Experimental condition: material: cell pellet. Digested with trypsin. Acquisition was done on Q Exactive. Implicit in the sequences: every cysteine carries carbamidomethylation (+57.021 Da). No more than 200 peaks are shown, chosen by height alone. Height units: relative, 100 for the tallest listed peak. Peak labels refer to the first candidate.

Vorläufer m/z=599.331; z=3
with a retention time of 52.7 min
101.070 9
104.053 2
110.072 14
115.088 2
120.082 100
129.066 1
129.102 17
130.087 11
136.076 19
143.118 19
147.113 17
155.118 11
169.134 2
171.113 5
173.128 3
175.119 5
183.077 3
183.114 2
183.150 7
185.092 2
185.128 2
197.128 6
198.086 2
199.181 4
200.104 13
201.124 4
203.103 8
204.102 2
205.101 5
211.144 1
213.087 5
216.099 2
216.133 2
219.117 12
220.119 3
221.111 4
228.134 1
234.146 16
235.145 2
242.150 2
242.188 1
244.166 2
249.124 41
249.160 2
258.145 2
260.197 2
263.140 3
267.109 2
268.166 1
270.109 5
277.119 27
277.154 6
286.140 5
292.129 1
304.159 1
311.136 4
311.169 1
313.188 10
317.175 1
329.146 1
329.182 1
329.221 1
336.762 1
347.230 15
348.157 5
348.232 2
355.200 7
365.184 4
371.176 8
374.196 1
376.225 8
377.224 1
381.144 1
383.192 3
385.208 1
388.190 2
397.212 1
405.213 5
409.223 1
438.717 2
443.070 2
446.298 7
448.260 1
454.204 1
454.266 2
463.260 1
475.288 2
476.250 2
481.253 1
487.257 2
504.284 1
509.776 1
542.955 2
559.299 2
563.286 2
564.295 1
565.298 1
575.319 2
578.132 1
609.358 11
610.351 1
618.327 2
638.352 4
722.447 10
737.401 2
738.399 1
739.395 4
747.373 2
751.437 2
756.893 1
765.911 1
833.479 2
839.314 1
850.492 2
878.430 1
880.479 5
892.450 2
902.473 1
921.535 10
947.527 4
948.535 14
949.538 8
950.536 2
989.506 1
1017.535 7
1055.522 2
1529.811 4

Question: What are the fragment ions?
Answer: 101.070 [imm. Q], 110.072 [imm. H], 129.102 [y1-H2O], 130.087 [y1-NH3], 136.076 [imm. Y], 143.118 [a2], 147.113 [y1], 171.113 [b2], 242.188 [y2-H2O], 260.197 [y2], 268.166 [b3], 311.169 [y5-NH3^2], 329.182 [int. QSL], 329.221 [y3-H2O], 347.230 [y3], 348.232 [y3 isotope], 365.184 [b4-NH3], 376.225 [y6^2], 405.213 [int. LYQ], 475.288 [y4], 638.352 [y5], 751.437 [y6], 880.479 [y7], 1017.535 [y8]

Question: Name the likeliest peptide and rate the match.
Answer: AVPNGLVQHELYQSLK
Estimated confidence: 99%
Further peaks fit a co-eluting peptide: FEAQIYVLSK (2+, m/z 599.33): 234.146 [y2], 277.119 [b2], 348.157 [b3], 446.298 [y4], 609.358 [y5], 722.447 [y6]